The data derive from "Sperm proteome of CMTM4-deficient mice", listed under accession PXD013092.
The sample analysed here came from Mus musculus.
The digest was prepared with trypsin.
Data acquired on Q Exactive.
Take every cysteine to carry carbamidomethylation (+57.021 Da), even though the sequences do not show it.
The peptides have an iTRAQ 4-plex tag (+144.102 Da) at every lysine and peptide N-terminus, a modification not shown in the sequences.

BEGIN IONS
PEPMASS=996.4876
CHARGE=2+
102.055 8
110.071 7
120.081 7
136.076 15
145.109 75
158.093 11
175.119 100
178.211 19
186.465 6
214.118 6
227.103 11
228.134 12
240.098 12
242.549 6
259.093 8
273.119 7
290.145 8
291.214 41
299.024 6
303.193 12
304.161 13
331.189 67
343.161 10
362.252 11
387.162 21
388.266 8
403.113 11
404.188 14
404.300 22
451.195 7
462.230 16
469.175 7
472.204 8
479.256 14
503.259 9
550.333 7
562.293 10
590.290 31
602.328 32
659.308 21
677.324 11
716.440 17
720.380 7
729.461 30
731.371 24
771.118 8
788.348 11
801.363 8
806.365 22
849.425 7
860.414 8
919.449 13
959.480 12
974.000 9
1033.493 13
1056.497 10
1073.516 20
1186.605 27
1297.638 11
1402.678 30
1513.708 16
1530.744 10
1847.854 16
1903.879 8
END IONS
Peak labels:
175.12,y1+
145.11,tag ion
331.19,b1+
602.33,y5+
590.29,b3+
1402.68,y12+
1186.61,y10+
731.37,y6+
806.37,b5+
659.31,b4-H2O+
387.16,y3-NH3+
1073.52,y9+
462.23,b2+
1513.71,y13-NH3+
404.19,y3+
1033.49,b7+
919.45,b6+
303.19,a1+
959.48,y8+
228.13,LN internal
1297.64,y11-H2O+
677.32,b4+
788.35,b5-H2O+
158.09,y1-NH3+
1530.74,y13+
1056.50,y9-NH3+
343.16,NVE internal
562.29,a3+
503.26,y4+
472.20,NVEE internal
259.09,EE internal
102.06,imm E
290.15,y2+
860.41,y7+
273.12,y2-NH3+
214.12,NV internal
Sequence: WMQSELNVEEVVNDR - 0.99
Theoretical neutral mass: 1990.9540 Da
Precursor mass error: +3.3 ppm
Intensity explained: 68%
Bonds covered: 14 of 14
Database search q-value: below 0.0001
Neutral mass: 1990.961 Da
Order not shown by the fragments: none